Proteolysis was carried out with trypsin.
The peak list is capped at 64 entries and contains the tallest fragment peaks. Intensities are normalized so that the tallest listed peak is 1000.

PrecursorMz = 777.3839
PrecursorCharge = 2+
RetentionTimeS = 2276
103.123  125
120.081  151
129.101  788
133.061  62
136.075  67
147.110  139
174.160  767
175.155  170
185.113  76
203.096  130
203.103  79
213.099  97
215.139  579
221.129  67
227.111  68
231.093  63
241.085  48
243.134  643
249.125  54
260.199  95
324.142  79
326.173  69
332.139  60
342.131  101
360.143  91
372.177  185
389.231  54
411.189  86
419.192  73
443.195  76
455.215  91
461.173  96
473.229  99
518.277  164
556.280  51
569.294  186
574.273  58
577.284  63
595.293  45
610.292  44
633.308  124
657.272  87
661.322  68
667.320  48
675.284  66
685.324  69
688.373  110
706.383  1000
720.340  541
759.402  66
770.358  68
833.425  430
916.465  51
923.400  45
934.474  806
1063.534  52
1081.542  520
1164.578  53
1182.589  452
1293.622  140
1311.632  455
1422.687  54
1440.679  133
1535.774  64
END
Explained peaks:
y2 260.199
y4 518.277
y5 633.308
y6 720.340
y7 833.425
y8 934.474
y9 1081.542
y10 1182.589
y11 1311.632
y12 1440.679
b2 243.134
b3 372.177
b4 473.229
y1-H2O 129.101
y8-H2O 916.465
y9-H2O 1063.534
y10-H2O 1164.578
y11-H2O 1293.622
b4-H2O 455.215
a2 215.139
TF-CO internal 221.129
TF internal 249.125
EET-H2O internal 342.131
EET internal 360.143
F immonium 120.081
Peptide: IEETFTLSDEEIK (prob. 0.99)
Mods: none
Formula: C68H108N14O27
Precursor error: +1.6 ppm
Share of listed intensity explained: 59%
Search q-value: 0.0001